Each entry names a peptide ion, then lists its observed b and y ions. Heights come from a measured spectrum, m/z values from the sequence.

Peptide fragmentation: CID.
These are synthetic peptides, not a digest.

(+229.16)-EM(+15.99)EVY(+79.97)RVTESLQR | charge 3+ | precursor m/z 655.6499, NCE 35
252.150 10 y4 2+
303.178 80 y2
359.213 210 b1
367.196 20 y6 2+
416.262 170 y3
494.780 40 y8 2+
503.294 849 y4
506.248 110 b2
567.249 410 b6 2+
616.295 260 y9 2+
616.783 999 b7 2+
632.336 440 y5
665.829 330 y10 2+
667.307 80 b8 2+
730.351 80 y11 2+
731.828 769 b9 2+
733.384 659 y6
734.359 549 b4
775.344 230 b10 2+
803.868 210 y12 2+
832.452 420 y7
895.915 380 b12 2+
977.389 60 b5
1232.558 20 b7

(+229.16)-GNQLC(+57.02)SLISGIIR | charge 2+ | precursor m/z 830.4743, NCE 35
287.192 110 b1
288.203 60 y2
401.287 310 y3
429.774 10 y8 2+
458.309 190 y4
529.293 779 b3
545.341 549 y5
630.361 40 y11 2+
642.377 669 b4
658.425 390 y6
687.382 50 y12 2+
771.509 220 y7
802.408 849 b5
858.541 460 y8
889.440 490 b6
1002.524 839 b7
1018.571 999 y9
1115.608 869 b8
1131.655 509 y10
1202.640 320 b9
1259.714 609 y11
1372.746 539 b11
1373.757 430 y12
1485.830 669 b12

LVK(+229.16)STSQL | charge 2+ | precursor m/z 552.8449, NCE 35
213.160 90 b2
260.160 200 y2
329.228 60 b4 2+
347.193 270 y3
379.752 70 b5 2+
423.268 140 b6 2+
446.769 170 y6 2+
448.240 110 y4
487.298 889 b7 2+
496.303 420 y7 2+
535.272 999 y5
570.418 849 b3
657.450 190 b4
758.497 789 b5
845.529 759 b6
892.530 490 y6
973.588 10 b7

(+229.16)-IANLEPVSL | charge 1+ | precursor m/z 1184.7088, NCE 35
343.254 20 b1
414.291 50 b2
415.255 20 y4
528.334 180 b3
641.418 220 b4
770.461 999 b5
771.425 50 y7
867.514 70 b6
966.582 240 b7
1053.614 150 b8

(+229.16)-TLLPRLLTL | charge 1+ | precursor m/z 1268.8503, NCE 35
444.302 260 b2
557.386 579 b3
654.439 30 b4
712.472 330 y6
810.540 240 b5
825.556 130 y7
923.624 100 b6
938.640 150 y8
1036.708 180 b7
1137.756 999 b8

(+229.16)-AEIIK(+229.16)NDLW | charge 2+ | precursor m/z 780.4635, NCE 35
301.207 20 b1
430.250 60 b2
507.342 40 b5 2+
543.334 40 b3
564.363 30 b6 2+
621.877 999 b7 2+
656.418 40 b4
678.419 260 b8 2+
904.509 50 y5
1013.676 10 b5
1017.593 40 y6
1130.677 40 y7
1259.720 20 y8

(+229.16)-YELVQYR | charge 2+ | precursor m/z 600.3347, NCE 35
175.119 90 y1
338.182 70 y2
393.234 210 b1
466.241 70 y3
522.276 599 b2
565.309 160 y4
635.360 689 b3
678.393 599 y5
734.429 819 b4
807.436 430 y6
862.487 999 b5
1025.551 290 b6

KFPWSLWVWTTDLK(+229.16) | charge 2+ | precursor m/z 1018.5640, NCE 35
373.223 10 b3
376.276 280 y1
473.253 40 b7 2+
489.360 130 y2
559.303 100 b4
604.387 50 y3
646.335 30 b5
666.350 20 b10 2+
695.900 20 y9 2+
705.434 40 y4
716.874 350 b11 2+
739.416 80 y10 2+
759.419 80 b6
774.388 70 b12 2+
806.482 190 y5
830.930 260 b13 2+
832.456 60 y11 2+
945.498 140 b7
954.516 999 y13 2+
992.561 20 y6
1044.567 40 b8
1091.630 110 y7
1230.646 40 b9
1331.693 40 b10
1390.793 10 y9
1432.741 40 b11
1477.825 30 y10
1547.768 30 b12
1660.852 110 b13

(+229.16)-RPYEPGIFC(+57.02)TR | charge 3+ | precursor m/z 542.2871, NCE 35
175.119 50 y1
193.639 10 b1 2+
242.166 10 b2 2+
276.167 30 y2
323.697 70 b3 2+
377.189 10 y6 2+
386.271 30 b1
388.219 999 b4 2+
425.716 270 y7 2+
436.197 170 y3
436.745 70 b5 2+
465.256 120 b6 2+
483.324 40 b2
490.237 50 y8 2+
521.798 250 b7 2+
583.266 220 y4
595.332 250 b8 2+
620.295 30 y10 2+
646.387 30 b3
675.347 190 b9 2+
696.350 70 y5
725.871 170 b10 2+
753.371 110 y6
775.430 50 b4
850.424 599 y7
929.504 30 b6
979.467 10 y8
1042.588 20 b7

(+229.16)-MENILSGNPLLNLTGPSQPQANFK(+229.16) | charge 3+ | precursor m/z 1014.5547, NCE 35
376.276 999 y1
933.536 500 y6
1302.700 125 y10

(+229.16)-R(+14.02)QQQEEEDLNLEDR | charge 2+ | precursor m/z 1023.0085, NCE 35
290.146 20 y2
400.287 20 b1
528.346 10 b2
532.273 20 y4
586.299 20 b7 2+
643.812 120 b8 2+
646.315 30 y5
656.404 30 b3
700.354 30 b9 2+
757.376 110 b10 2+
759.400 939 y6
784.463 30 b4
813.918 50 b11 2+
874.427 140 y7
878.439 50 b12 2+
913.505 140 b5
935.953 350 b13 2+
1003.469 90 y8
1042.548 120 b6
1132.512 120 y9
1171.590 130 b7
1261.554 20 y10
1286.617 999 b8
1389.613 20 y11
1399.702 40 b9
1513.744 40 b10
1517.671 20 y12
1626.828 30 b11
1645.730 40 y13
1755.871 120 b12
1870.898 480 b13

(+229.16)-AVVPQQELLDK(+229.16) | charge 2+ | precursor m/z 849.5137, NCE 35
301.207 200 b1
376.276 310 y1
400.276 440 b2
491.303 80 y2
499.344 669 b3
596.397 10 b4
600.345 60 y8 2+
604.387 60 y3
649.880 30 y9 2+
717.471 90 y4
724.456 30 b5
974.572 20 y6
981.557 60 b7
1094.641 40 b8
1102.631 10 y7
1199.683 999 y8
1207.725 40 b9
1298.752 130 y9
1322.752 260 b10
1397.820 70 y10

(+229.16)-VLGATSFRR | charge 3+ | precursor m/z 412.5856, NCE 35
166.114 10 y2 2+
175.119 410 y1
239.648 70 y3 2+
283.164 130 y4 2+
329.239 190 b1
331.220 50 y2
333.688 200 y5 2+
369.206 50 y6 2+
397.717 769 y7 2+
442.323 150 b2
454.259 320 y8 2+
478.288 100 y3
499.344 619 b3
531.319 999 b8 2+
565.320 130 y4
570.381 649 b4
666.368 30 y5
671.429 110 b5
758.461 50 b6
794.427 20 y7
905.529 30 b7
907.511 30 y8